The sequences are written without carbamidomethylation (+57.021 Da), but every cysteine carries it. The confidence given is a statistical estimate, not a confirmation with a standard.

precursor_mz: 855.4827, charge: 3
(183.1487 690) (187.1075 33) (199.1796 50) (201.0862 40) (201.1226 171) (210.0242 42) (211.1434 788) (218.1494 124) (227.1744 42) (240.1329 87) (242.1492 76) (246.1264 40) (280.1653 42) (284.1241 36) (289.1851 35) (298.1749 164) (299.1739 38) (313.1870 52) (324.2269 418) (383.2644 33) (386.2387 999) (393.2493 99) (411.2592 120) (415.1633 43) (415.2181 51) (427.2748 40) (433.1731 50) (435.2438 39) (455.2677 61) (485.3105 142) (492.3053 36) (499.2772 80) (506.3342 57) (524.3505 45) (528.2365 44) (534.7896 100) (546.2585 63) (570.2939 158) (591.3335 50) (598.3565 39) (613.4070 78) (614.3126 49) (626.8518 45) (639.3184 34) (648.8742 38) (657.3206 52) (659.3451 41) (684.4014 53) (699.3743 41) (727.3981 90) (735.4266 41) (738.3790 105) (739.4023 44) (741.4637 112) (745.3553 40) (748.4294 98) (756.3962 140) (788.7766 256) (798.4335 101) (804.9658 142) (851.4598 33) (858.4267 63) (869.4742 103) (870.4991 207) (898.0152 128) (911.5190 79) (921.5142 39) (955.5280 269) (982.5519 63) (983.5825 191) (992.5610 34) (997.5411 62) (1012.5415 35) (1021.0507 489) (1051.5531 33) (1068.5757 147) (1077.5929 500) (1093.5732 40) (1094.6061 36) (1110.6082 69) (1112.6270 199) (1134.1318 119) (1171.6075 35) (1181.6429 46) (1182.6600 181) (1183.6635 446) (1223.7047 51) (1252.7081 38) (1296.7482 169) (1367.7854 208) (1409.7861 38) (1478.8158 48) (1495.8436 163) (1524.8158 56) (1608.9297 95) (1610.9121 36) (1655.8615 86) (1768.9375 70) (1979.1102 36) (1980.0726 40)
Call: SLPLLMDSVIQALAELEQKVPAAK - almost certain
PTMs: none
Formula: C115H198N28O35S
Theoretical neutral mass: 2563.4295 Da
Precursor mass error: -1.3 ppm
Intensity explained: 77%
Bonds covered: 20 of 23
Protein: N-acetylmuramoyl-L-alanine amidase (PGLYRP2, Q96PD5)
Protein positions: 22-45
Protein's organism: Homo sapiens
Neutral mass: 2563.426 Da
Order taken from the database: S1-L2, S8-V9, A23-K24
Fragment matches: 183.15 is internal LP-28; 187.11 is internal SV; 199.18 is internal LL-28; 201.09 is internal AE; 201.12 is b2; 211.14 is internal LP; 218.15 is y2; 227.17 is internal LL; 240.13 is internal PAA; 242.15 is internal IQ; 280.17 is b3-18; 289.19 is y3; 298.17 is b3; 313.19 is internal IQA; 324.23 is internal LPL; 383.26 is a4; 386.24 is y4; 393.25 is b4-18; 411.26 is b4; 415.22 is internal DSVI; 433.17 is internal MDSV; 455.27 is internal PLLM; 485.31 is y5; 506.33 is b5-18; 570.29 is internal PLLMD; 613.41 is y6; 648.87 is y12(2+); 684.40 is y13(2+); 741.46 is y7; 748.43 is y14(2+); 788.78 is y22(3+); 804.97 is y15(2+); 870.50 is y8; 898.02 is y17(2+); 955.53 is y18(2+); 983.58 is y9; 1012.54 is y19-17(2+); 1021.05 is y19(2+); 1068.58 is y20-18(2+); 1077.59 is y20(2+); 1094.61 is y10-18; 1112.63 is y10; 1134.13 is y21(2+); 1182.66 is y22(2+); 1183.66 is y11; 1296.75 is y12; 1367.79 is y13; 1478.82 is y14-17; 1495.84 is y14; 1608.93 is y15

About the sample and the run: The specimen is from Homo sapiens. Conditions of this sample: material: lung tissue; clinical group: adjacent non-malignant lung tissue; method: nanoLC-MS/MS, Q Exactive Plus, data-dependent, label-free. How were the ions fragmented? By HCD.